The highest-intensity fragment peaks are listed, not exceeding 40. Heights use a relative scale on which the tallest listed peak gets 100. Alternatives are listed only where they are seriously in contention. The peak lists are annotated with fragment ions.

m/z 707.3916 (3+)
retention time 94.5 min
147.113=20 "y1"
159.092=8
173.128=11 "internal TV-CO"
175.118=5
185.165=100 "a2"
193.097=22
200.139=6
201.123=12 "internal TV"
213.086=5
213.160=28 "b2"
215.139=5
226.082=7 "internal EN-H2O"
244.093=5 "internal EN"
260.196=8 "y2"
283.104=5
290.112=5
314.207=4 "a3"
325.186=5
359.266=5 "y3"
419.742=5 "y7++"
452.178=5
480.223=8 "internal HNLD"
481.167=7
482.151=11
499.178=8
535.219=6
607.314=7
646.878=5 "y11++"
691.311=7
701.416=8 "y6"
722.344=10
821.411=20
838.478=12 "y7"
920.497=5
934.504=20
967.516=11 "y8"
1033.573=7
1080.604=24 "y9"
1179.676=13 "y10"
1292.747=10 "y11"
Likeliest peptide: LVENGDTVLVIEHNLDVIK (0.99)
Modified residues: none
Chemical formula: C94H158N24O31
Calculated mass: 2119.1525 Da
Explained intensity: 62%
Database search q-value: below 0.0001
Protein match: UvrABC system protein A (uvrA, A0A0B6AAV6)
Neutral mass: 2119.153 Da
Residues the ladder does not order: L1-V2, E3-V8, N14-D16

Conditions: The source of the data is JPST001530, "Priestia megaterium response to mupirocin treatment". The biological material was derived from Priestia megaterium NBRC 15308 = ATCC 14581. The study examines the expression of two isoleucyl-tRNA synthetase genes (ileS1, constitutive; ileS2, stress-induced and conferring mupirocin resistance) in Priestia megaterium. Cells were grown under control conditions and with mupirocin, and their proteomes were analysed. The sample: strain: NBRC 15308 (ATCC 14581). Protease: trypsin. Instrument | Q Exactive.